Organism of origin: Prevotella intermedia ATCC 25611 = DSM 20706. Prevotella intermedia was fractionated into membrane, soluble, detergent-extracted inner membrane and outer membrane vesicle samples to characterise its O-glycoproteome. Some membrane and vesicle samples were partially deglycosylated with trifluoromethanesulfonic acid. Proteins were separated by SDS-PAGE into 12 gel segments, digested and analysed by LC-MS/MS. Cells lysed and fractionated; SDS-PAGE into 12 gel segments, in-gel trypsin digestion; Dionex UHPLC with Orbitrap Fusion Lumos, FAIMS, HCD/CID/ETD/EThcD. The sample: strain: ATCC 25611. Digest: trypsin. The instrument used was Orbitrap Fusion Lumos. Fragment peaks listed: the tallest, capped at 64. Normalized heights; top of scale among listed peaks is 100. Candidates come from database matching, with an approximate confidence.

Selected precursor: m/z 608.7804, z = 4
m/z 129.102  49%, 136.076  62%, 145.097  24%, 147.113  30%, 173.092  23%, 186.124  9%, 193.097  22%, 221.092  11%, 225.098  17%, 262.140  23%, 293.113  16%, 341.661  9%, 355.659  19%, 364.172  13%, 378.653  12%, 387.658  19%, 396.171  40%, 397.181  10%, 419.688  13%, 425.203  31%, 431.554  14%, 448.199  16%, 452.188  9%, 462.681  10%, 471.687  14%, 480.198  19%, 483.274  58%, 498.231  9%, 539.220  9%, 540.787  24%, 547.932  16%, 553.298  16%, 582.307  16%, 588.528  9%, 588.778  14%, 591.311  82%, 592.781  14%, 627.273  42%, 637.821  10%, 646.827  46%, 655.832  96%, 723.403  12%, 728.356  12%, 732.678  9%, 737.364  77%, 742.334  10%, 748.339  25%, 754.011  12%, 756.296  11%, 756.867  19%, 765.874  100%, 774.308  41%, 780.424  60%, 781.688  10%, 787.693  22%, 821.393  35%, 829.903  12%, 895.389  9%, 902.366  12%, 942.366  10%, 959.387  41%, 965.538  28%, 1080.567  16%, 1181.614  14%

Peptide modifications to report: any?
Yes, the peptide has oxidation on M7.

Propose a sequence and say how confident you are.
ATSHTEM[+15.9949]QGYETDGKGGIKYDK
Confidence in the match: 0.99
Other candidates: -

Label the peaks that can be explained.
y14^2+ 765.874, y12^2+ 655.832, y11^2+ 591.311, y13^2+ 737.364, immonium Y 136.076, y7 780.424, y9^2+ 483.274, y1-H2O 129.102, y12-H2O^2+ 646.827, b6 627.273, b7 774.308, b9 959.387, y15-NH3^2+ 821.393, y3 425.203, y1 147.113, y9 965.538, y10^2+ 540.787, a2 145.097, y2 262.140, b2 173.092, int. GY-CO 193.097, y21^3+ 787.693, b7^2+ 387.658, b9^2+ 480.198, y14-H2O^2+ 756.867, int. SH 225.098, int. YE 293.113, y4 553.298, y11-H2O^2+ 582.307, y10 1080.567, precursor-CH4SO^4+ 592.781, y11 1181.614, b9-NH3^2+ 471.687, y15^2+ 829.903, b8 902.366, y6 723.403, y20^3+ 754.011, b7-H2O^2+ 378.653, y13-H2O^2+ 728.356, b7-H2O 756.296, int. GY 221.092, b4 397.181, b9-NH3 942.366, int. GK 186.124, b5 498.231, b9-CH4SO 895.389

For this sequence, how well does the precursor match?
Calculated m/z: 608.7813; error: -1.5 ppm.